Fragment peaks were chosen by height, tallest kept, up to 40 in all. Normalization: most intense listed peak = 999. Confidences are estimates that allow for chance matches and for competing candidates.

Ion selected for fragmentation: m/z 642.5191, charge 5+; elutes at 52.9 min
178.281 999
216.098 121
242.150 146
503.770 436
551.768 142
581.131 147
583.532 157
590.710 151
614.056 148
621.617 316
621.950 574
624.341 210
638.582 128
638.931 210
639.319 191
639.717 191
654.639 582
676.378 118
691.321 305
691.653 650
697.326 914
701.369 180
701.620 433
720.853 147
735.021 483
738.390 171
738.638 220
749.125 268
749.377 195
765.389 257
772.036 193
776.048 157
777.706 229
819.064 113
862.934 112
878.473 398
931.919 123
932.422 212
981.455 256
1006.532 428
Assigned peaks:
  878.47 y7
Likeliest peptide: EEIIEVM[Oxidation]DDLLANNVDIM[Oxidation]AIGEYLQPTK, 45%; else something else, 55%

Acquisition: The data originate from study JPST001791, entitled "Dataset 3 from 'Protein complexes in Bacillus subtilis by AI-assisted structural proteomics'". The biological material was derived from Bacillus subtilis subsp. subtilis str. 168. Recorded for this sample: strain: 168; material: cells, soluble proteome; treatment: in-cell crosslinking with DSSO; extract: crosslinked peptides enriched by cation exchange and size exclusion chromatography. The protease used was trypsin. What were the spectra measured on? Orbitrap Fusion Lumos.